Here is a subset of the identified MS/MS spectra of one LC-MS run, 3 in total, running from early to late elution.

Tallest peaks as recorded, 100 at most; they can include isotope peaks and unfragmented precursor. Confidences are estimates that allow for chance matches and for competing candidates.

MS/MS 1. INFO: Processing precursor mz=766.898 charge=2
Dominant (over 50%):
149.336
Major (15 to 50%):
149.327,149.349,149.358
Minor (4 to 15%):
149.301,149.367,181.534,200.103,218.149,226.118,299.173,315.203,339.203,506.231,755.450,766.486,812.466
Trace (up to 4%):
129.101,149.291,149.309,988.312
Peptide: QAVQM(+15.99)FGPAQAAVAK
Confidence: highly likely, 90%
Calculated mass: 1531.7817 Da
Identified fragments:
- y1-H2O, 129.101
- b2, 200.103
- y2, 218.149
- b3, 299.173
- y8, 755.450
- y9, 812.466

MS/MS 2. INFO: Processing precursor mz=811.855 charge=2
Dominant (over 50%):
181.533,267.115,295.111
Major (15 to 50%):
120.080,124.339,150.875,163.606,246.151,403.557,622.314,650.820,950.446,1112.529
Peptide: M(+15.99)FTDPTYEEAFQK
Confidence: highly likely, 90%
Calculated mass: 1621.6970 Da
Identified fragments:
- immonium F, 120.080
- a2, 267.115
- b2, 295.111
- y5, 622.314
- y9, 1112.529

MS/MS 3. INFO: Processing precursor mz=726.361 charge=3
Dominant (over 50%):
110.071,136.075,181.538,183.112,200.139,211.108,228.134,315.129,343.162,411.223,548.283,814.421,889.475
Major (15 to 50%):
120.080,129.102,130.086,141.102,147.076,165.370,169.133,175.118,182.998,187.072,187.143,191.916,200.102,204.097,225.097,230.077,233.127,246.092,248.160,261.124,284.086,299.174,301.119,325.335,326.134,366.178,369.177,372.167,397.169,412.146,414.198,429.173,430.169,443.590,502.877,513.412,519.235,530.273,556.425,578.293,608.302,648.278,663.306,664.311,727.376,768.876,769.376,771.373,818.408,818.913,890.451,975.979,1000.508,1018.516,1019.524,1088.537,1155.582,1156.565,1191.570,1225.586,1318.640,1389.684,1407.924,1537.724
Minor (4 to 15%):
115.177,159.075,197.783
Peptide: LNDAQVFAYHELIDHYTK
Confidence: almost certain, 99%
Calculated mass: 2176.0589 Da
Protein: Nitric-oxide reductase (MELA_02434, A0A564ZL33)
Residues: 164-181
Identified fragments:
- immonium H, 110.071
- immonium F, 120.080
- y1-H2O, 129.102
- y1-NH3, 130.086
- immonium Y, 136.075
- internal-DA-CO, 159.075
- internal-DA, 187.072
- internal-AQ, 200.102
- a2, 200.139
- b2-NH3, 211.108
- b2, 228.134
- internal-ND, 230.077
- y2, 248.160
- internal-DAQ, 315.129
- b3-NH3, 326.134
- b3, 343.162
- internal-IDH, 366.178
- internal-AYH, 372.167
- b4-NH3, 397.169
- y3, 411.223
- b4, 414.198
- internal-NDAQ, 429.173
- internal-YHE, 430.169
- internal-FAYH, 519.235
- y4-H2O, 530.273
- y4, 548.283
- y9^2, 578.293
- y5, 663.306
- y12^2, 768.876
- y12^2 M+1, 769.376
- b7-NH3, 771.373
- y13^2, 818.408
- y13^2 M+1, 818.913
- y7, 889.475
- y8-H2O, 1000.508
- y8, 1018.516
- y8 M+1, 1019.524
- y9, 1155.582
- y10, 1318.640
- y11, 1389.684

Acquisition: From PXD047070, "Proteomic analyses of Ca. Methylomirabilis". Sample: Methylomirabilis (SeqCode). Proteomic profiling of a bioreactor enrichment culture of Candidatus Methylomirabilis performing methane-dependent complete denitrification. Per the protocol, three biological replicates were sampled at the enrichment stage (day 380) and at the purification stage (day 1330); only one run is deposited. Recorded for this sample: treatment: methane-dependent complete denitrification; method: LC-MS/MS data-dependent acquisition. Digestion of the proteins employed trypsin. Fragmentation was done with HCD.